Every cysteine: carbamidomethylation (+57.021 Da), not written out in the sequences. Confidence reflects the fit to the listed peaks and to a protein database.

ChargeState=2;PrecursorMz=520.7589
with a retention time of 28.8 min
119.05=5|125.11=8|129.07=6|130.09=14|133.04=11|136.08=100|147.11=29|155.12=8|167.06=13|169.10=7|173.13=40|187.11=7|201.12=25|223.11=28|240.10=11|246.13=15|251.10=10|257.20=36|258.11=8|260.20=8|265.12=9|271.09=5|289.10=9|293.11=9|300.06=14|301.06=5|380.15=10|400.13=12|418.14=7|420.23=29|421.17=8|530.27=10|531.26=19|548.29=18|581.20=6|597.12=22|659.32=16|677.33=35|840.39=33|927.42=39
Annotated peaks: 147.11 y1 +K | 260.20 y2 +I | 420.23 y3 +C | 548.29 y4 +Q | 677.33 y5 +E | 840.39 y6 +Y | 927.42 y7 +S | 201.12 b2 +LS | 130.09 y1-17 | 530.27 y4-18 | 531.26 y4-17 | 659.32 y5-18 | 173.13 a2 | 223.11 int(SY-28) | 240.10 int(EQ-18) | 251.10 int(SY) | 258.11 int(EQ) | 265.12 int(YE-28) | 289.10 int(QC) | 293.11 int(YE) | 380.15 int(SYE) | 400.13 int(EQC-18) | 418.14 int(EQC) | 421.17 int(YEQ) | 581.20 int(YEQC) | 133.04 imm. C(cam) | 136.08 imm. Y
Putative IDs:
#1 LSYEQCIK, 99%
PTMs: only the fixed ones
Bonds covered: 7 of 7
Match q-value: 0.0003
Precursor neutral mass: 1039.503 Da
Order not fixed by the main ion series: none

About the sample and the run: Recorded for this sample: organism: Treponema pedis; material: cell pellet. For digestion, trypsin was used. Acquisition was done on Q Exactive.